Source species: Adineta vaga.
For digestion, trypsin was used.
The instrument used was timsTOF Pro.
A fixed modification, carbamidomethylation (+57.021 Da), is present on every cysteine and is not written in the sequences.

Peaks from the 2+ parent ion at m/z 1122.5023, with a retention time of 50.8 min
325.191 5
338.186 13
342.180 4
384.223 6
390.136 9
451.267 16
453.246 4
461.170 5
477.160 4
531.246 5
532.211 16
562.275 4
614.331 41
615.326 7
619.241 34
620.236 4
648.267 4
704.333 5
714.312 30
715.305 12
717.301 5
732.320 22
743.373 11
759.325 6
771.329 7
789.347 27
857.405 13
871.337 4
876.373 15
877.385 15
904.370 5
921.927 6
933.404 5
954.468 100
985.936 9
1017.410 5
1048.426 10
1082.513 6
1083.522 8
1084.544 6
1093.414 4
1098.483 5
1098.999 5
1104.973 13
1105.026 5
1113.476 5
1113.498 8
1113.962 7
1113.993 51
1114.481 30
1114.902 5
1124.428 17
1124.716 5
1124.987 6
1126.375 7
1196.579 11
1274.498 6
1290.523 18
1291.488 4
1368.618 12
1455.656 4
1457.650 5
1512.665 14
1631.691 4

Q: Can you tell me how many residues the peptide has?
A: 20 residues long.

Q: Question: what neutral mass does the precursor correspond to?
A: The calculation (m/z − 1.00728) × 2 returns 2242.990 Da.

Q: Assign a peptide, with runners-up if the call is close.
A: AAMEESLGSGDNQPNEYIYR, probability 99%

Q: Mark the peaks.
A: y2 = 338.19 | internal MEE = 390.14 | y3 = 451.27 | internal AMEE = 461.17 | b5 = 532.21 | y4 = 614.33 | b6 = 619.24 | a7 = 704.33 | b7-H2O = 714.31 | b7 = 732.32 | y5 = 743.37 | b8-H2O = 771.33 | b8 = 789.35 | y6 = 857.41 | b9 = 876.37 | b10 = 933.40 | y7 = 954.47 | y17^2 = 985.94 | b11 = 1048.43 | y8 = 1082.51 | y8 iso1 = 1083.52 | parent-H2O^2 = 1113.50 | parent-NH3^2 = 1113.99 | y9 = 1196.58 | b13 = 1290.52 | y11 = 1368.62 | y12 = 1455.66 | y13 = 1512.67

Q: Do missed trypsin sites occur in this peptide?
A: None present.

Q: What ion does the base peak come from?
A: The ion observed at m/z 954.468 is y7. It represents the last 7 residues (PNEYIYR), charge 1+.